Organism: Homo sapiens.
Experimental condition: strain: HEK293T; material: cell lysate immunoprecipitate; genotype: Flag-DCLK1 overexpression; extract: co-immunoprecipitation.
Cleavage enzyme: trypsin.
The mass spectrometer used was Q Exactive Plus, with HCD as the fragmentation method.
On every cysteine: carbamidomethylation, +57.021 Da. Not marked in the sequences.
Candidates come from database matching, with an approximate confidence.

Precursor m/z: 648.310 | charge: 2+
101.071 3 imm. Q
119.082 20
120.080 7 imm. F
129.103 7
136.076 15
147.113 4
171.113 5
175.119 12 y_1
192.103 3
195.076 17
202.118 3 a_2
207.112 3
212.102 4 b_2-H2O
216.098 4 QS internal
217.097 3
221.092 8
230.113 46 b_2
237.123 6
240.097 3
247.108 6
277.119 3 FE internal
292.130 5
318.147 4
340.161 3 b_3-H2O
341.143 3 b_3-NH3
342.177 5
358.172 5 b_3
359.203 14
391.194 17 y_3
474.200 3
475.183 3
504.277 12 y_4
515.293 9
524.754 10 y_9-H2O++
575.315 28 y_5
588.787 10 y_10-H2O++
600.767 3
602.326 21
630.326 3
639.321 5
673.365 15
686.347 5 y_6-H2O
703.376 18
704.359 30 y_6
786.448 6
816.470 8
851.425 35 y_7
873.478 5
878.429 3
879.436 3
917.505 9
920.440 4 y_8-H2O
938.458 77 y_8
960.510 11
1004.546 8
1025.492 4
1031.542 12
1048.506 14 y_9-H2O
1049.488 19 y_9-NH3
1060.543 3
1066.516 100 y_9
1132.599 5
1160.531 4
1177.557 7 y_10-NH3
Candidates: {"TQQSFEALSER": "90%"}
PTMs: none; Molecular formula: C54H86N16O21; Calculated mass: 1294.6153 Da; Intensity explained: 62%; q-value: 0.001; Source protein: 26S proteasome non-ATPase regulatory subunit 14 (PSMD14, O00487); Order not shown by the fragments: T1-Q2, S9-E10